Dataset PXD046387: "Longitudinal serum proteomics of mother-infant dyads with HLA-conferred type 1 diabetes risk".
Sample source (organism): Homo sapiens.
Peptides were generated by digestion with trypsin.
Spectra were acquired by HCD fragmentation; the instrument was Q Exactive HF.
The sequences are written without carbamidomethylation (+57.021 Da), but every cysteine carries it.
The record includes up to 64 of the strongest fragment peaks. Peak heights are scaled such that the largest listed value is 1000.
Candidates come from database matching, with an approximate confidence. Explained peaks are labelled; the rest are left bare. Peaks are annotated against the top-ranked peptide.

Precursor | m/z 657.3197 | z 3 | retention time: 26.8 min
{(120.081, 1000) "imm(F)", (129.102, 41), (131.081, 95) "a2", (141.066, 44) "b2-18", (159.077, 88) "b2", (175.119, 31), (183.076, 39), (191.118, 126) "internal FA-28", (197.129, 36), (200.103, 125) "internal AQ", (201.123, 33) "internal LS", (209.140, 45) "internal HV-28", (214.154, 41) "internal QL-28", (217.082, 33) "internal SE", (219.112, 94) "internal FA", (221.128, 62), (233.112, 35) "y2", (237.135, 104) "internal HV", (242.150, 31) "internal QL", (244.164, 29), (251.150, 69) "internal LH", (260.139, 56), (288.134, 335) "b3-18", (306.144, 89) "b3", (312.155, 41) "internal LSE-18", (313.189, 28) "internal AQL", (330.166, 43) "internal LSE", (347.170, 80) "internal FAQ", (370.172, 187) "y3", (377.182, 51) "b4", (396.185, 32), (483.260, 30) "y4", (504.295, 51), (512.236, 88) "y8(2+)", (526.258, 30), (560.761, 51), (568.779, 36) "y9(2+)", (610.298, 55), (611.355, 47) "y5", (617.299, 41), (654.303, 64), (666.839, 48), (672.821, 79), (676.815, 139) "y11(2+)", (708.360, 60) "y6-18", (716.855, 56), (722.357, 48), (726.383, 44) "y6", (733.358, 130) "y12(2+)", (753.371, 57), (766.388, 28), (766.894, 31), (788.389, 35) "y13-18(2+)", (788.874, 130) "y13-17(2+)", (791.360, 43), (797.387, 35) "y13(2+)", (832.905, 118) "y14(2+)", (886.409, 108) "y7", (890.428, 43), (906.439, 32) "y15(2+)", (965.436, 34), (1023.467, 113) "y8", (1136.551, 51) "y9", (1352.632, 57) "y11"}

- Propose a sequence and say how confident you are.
  GTFAQLSELHCDKLHVD
Confidence in the match: firm, 99%

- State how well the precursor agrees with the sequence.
  Theory gives m/z 657.3194; the error is then +0.5 ppm.